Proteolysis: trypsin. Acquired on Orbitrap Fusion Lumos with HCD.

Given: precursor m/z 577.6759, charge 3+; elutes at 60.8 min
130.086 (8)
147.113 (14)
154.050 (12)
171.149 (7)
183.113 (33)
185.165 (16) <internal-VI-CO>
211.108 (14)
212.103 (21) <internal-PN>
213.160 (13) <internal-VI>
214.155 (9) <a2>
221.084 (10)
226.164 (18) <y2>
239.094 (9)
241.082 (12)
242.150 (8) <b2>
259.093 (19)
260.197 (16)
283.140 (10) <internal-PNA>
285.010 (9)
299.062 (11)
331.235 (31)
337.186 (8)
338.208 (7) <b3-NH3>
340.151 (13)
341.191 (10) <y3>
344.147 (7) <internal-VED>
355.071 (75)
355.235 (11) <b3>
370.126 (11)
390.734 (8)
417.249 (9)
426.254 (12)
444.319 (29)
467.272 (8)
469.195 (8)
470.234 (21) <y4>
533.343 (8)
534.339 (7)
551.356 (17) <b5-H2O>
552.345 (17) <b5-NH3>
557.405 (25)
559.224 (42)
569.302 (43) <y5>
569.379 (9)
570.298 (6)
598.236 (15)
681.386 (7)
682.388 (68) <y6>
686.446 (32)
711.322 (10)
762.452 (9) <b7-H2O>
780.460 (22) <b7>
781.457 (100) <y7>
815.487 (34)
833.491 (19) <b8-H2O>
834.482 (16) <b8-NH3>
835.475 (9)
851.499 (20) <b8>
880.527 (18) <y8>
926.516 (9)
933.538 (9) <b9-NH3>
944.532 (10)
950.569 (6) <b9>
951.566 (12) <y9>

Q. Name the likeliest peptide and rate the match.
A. QLLLTPNAVVIVEDAK[Label:13C(6)15N(2)] [99%]

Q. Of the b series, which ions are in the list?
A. b2, b3, b7, b8 and b9.

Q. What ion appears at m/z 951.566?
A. m/z 951.566 is labelled y9, which refers to the last 9 residues (AVVIVEDAK), charge 1+.

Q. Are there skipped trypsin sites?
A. The peptide contains none.